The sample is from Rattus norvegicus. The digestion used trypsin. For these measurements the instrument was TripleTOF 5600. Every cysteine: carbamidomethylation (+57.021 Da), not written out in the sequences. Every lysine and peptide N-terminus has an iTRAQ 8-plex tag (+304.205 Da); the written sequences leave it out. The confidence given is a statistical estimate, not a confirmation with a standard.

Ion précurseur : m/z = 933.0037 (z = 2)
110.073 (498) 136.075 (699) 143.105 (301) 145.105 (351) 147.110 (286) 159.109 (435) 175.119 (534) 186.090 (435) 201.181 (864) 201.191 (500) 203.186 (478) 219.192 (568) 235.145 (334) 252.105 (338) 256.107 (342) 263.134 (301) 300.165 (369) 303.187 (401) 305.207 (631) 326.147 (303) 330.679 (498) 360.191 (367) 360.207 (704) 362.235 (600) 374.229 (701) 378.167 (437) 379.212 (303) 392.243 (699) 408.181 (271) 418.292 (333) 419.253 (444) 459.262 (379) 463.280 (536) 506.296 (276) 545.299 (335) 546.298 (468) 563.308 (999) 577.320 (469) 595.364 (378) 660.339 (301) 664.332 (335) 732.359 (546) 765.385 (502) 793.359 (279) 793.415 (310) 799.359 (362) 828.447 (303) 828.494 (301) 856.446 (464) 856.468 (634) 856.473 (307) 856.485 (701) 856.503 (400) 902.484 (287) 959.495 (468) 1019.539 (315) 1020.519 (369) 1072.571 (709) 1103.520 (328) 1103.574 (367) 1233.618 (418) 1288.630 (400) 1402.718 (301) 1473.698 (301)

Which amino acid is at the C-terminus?
Arginine, R.

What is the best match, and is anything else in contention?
{"SANSELGGIWSVGQR": "99%"}

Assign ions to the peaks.
175.119 y1 | 459.262 y4 | 546.298 y5 | 902.484 y8 | 959.495 y9 | 1072.571 y10 | 1402.718 y13 | 392.243 b1 | 463.280 b2 | 577.320 b3 | 793.415 b5 | 1020.519 b8 | 828.447 y7-NH3

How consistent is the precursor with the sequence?
The expected m/z is 932.9946, making the error +9.8 ppm.

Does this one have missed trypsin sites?
Missed cleavages: none.

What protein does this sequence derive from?
COP9 signalosome complex subunit 8 (Cops8, Q6P4Z9), residues 66 to 80; number of other genes with the same peptide: 1.